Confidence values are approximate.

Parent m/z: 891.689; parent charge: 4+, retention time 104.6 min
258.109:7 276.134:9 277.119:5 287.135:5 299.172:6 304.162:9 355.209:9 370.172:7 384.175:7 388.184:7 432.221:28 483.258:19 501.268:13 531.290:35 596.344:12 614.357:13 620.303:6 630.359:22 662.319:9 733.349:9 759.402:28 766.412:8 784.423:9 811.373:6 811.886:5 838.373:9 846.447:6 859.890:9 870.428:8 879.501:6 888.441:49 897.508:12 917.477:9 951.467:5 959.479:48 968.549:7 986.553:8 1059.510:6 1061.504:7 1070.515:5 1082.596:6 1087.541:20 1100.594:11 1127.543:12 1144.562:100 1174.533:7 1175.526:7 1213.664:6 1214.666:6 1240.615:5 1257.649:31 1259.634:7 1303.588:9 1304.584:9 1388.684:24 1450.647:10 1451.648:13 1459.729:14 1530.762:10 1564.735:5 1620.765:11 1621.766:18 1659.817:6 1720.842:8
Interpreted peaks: none made
Assignment: no reliable match
Precursor neutral mass: 3562.727 Da

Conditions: Organism of origin: Homo sapiens. Sample conditions: material: anti-Flag immunoprecipitate from whole-cell lysate; extract: Flag affinity pull-down, SDS-PAGE gel bands. Cleavage enzyme: trypsin. The mass spectrometer used was Q Exactive HF, with HCD as the fragmentation method.